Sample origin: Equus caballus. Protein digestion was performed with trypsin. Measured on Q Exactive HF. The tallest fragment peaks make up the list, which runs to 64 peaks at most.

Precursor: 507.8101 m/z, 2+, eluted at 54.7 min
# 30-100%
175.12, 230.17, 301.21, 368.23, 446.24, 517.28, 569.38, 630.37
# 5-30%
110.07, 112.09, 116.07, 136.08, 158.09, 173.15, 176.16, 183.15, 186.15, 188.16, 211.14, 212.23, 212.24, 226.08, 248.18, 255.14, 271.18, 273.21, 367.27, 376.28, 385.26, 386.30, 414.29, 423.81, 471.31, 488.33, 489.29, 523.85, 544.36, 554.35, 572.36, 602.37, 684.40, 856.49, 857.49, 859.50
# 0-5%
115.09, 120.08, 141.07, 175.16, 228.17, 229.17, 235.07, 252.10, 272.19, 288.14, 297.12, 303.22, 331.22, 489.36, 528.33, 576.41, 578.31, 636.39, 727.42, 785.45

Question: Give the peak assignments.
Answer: 175.12 = y1 +R, 385.26 = y3 +PI, 569.38 = y5 +AI, 684.40 = y6 +D, 331.22 = b1 +(+229.16)-T, 446.24 = b2 +D, 517.28 = b3 +A, 630.37 = b4 +I, 727.42 = b5 +P, 158.09 = y1-NH3, 271.18 = y2-NH3, 368.23 = y3-NH3, 303.22 = a1, 489.29 = a3, 602.37 = a4, 112.09 = immonium R-NH3, 230.17 = cleaved tag

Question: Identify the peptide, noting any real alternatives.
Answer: (+229.16)-TDAIPIR
Estimated probability: 0.99

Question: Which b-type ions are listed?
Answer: b1, b2, b3, b4 and b5.

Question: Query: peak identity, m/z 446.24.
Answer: What appears at m/z 446.24 is b2, namely the first 2 residues (TD), charge 1+.

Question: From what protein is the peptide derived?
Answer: Nebulin (NEB, F6U1P4), residues 1064 to 1070.

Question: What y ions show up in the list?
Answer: y1, y3, y5 and y6.